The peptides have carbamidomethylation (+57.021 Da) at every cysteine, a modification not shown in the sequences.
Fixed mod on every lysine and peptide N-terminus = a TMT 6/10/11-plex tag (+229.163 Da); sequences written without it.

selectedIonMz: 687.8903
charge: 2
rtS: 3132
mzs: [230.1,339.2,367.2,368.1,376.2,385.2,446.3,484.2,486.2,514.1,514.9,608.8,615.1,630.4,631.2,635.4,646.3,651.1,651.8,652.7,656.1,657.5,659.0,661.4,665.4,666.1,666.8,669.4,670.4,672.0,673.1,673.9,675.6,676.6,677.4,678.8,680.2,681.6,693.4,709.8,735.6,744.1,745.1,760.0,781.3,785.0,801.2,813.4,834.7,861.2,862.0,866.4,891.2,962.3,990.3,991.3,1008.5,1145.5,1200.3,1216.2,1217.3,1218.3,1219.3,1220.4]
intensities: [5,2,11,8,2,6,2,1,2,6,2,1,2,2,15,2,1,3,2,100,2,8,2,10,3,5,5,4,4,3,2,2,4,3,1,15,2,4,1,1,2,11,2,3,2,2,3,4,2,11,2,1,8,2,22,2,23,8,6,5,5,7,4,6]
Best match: HFTEFVPLR [0.99]
Formula: C63[13C]4H100N15[15N]O15 | Monoisotopic mass: 1373.7659 Da | Precursor error: +0.1 ppm | Cleavages seen: 7 of 8 | Organism: Mus musculus | Observed mass: 1373.766 Da
Annotated peaks: {"385.2": "y3", "631.2": "y5", "861.2": "y7", "1008.5": "y8", "514.1": "b2", "615.1": "b3", "744.1": "b4", "891.2": "b5", "990.3": "b6", "1200.3": "b8", "339.2": "a1", "367.2": "b1 or y3-H2O", "678.8": "parent-H2O²⁺", "514.9": "b2 isotope", "745.1": "b4 isotope"}

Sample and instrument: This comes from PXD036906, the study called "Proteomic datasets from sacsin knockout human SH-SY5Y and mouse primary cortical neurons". Taxonomy: Mus musculus. Proteins were subjected to digestion with trypsin. Fragmented by CID. Expect fragment mass errors of up to 0.5 m/z.